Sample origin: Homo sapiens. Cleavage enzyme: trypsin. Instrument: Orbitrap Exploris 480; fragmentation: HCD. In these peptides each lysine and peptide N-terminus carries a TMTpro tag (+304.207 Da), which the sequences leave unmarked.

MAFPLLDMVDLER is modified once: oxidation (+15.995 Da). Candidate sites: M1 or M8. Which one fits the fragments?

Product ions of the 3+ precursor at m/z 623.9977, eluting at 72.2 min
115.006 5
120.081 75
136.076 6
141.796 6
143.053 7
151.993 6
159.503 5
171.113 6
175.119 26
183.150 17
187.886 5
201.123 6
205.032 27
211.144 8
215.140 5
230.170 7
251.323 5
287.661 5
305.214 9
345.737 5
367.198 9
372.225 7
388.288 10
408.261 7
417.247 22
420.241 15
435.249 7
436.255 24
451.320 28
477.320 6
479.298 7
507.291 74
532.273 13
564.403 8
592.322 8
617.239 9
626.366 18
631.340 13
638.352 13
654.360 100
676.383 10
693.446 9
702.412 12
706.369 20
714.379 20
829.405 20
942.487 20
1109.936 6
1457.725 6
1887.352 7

The modification sits at M8, so the peptide is MAFPLLDM(+15.99)VDLER. The modification must be on M8, not on M1, to fit b1 at 436.255, b2 at 507.291 and b3 at 654.360.

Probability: 0.99
Peak annotations: {"imm(F)": 120.08, "y1": 175.12, "int PL-CO": 183.15, "int PL": 211.14, "intact tag": 305.21, "a1": 408.26, "y3": 417.25, "b1": 436.26, "a2": 479.30, "b2": 507.29, "y4": 532.27, "a3": 626.37, "y5": 631.34, "b3": 654.36, "y6-CH4SO": 714.38, "y7-CH4SO": 829.41, "y8-CH4SO": 942.49}